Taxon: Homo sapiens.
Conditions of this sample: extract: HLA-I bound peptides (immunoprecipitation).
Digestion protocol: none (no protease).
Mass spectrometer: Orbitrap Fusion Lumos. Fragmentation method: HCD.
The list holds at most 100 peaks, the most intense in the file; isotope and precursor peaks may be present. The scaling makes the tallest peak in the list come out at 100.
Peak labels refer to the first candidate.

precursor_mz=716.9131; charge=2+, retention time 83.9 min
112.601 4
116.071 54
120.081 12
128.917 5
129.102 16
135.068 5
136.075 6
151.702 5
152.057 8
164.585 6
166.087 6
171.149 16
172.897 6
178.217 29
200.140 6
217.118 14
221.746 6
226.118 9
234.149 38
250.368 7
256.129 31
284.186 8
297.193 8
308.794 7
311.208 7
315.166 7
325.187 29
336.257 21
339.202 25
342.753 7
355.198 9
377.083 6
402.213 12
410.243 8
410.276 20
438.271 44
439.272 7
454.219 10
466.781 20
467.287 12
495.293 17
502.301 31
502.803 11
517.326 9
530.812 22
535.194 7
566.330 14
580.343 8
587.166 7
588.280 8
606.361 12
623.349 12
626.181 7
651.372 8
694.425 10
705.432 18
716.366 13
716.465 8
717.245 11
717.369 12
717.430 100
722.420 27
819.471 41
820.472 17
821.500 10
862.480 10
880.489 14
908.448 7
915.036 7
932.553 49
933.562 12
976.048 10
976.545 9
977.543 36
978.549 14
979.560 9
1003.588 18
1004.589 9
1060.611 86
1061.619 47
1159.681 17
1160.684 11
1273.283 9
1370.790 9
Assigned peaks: b13 (1060.611); y1 (116.071); b11 (932.553); b13 isotope (1061.619); b5 (438.271); b10 (819.471); y12-H2O (977.543); y3-H2O (256.129); b4 (325.187); internal-PGAI (339.202); a5 (410.276); b12 (1003.588); b8 (705.432); internal-PGIGGI (495.293); b10 isotope (820.472); b14 (1159.681); y2 (217.118); y12-H2O isotope (978.549); y11-H2O (880.489); b11 isotope (933.562); b14 isotope (1160.684); b12 isotope (1004.589); y4-H2O (355.198); y12-H2O 2nd isotope (979.560); internal-PGA (226.118); a4 (297.193); b5 isotope (439.272); internal-GVGT (315.166)
Possible sequences:
1. VPGAIPGIGGIAGVGTP: 0.95
PTMs: none
Monoisotopic mass: 1431.8086 Da
Precursor mass error: +2.1 ppm
Matched intensity: 49%
Backbone bonds with an ion: 10 of 16
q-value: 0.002
Measured neutral mass: 1431.812 Da